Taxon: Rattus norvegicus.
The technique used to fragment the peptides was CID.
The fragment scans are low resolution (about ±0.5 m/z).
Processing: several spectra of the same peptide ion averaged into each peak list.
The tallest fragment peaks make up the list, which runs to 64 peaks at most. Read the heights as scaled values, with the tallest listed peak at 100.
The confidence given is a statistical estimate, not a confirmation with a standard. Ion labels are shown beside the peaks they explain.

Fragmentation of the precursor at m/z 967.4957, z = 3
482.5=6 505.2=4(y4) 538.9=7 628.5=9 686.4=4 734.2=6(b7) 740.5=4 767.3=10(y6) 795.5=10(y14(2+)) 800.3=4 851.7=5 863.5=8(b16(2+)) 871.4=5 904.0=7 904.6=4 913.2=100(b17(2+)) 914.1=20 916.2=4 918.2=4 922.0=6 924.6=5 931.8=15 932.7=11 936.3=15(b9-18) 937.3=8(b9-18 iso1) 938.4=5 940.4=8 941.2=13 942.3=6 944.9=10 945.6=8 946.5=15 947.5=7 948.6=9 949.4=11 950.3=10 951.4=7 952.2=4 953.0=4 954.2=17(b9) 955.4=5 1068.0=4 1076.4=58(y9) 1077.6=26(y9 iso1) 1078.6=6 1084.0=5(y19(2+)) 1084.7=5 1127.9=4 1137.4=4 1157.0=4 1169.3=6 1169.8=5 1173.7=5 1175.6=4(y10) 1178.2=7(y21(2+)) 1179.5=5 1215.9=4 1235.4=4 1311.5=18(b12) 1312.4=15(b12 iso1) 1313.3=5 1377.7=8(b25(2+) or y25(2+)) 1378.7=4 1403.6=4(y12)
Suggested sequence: FDGILGMGYPFISVNNVLPVFDNLMK
Estimated confidence: good, 90%
Modified residues: none
Chemical formula: C136H206N30O36S2
Theoretical neutral mass: 2899.4652 Da
Bonds covered: 9 of 25
Order not fixed by the main ion series: F1-L5, G6-M7, G8-Y9, P10-I12, S13-V14, L18-V20, F21-D22, N23-K26